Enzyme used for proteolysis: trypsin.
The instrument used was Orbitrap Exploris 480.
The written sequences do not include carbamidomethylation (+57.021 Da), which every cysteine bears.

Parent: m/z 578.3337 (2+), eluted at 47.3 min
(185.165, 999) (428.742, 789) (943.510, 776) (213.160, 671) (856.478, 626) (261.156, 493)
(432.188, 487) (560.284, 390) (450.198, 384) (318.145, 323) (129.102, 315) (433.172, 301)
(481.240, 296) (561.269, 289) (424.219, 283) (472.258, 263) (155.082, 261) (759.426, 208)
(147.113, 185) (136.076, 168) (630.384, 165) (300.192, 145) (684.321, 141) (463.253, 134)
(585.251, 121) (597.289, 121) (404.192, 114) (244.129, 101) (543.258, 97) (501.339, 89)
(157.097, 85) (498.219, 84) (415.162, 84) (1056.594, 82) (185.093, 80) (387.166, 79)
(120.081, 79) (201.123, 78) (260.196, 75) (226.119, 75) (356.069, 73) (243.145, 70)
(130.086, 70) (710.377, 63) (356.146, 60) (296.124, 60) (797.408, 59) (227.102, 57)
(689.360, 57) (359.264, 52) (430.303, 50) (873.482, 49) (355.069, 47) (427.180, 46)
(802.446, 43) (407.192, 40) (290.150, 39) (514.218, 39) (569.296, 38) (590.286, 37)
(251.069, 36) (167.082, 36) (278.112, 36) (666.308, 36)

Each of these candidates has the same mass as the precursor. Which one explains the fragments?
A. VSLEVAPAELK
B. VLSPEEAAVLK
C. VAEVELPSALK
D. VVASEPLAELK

B
Match counts for b and y ions: 6 for A, 15 for B, 3 for C and 3 for D.

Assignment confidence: very strong
Fragment ions:
y1-H2O: 129.102
y1-NH3: 130.086
y1: 147.113
int(SP-CO): 157.097
int(SP-H2O): 167.082
int(SP): 185.093
a2: 185.165
int(LS): 201.123
b2: 213.160
int(PE): 227.102
y2: 260.196
b3: 300.192
int(PEE): 356.146
y3: 359.264
int(PEEA): 427.180
y8²⁺: 428.742
y4: 430.303
y9-H2O²⁺: 463.253
y9²⁺: 472.258
int(PEEAA): 498.219
y5: 501.339
int(PEEAAV): 597.289
y6: 630.384
y7: 759.426
b8: 797.408
y8: 856.478
y9: 943.510
y10: 1056.594
Probable second peptide in the scan: LVAALVEQASR [z=2] - y5 590.286, y6 689.360, y7 802.446, y8 873.482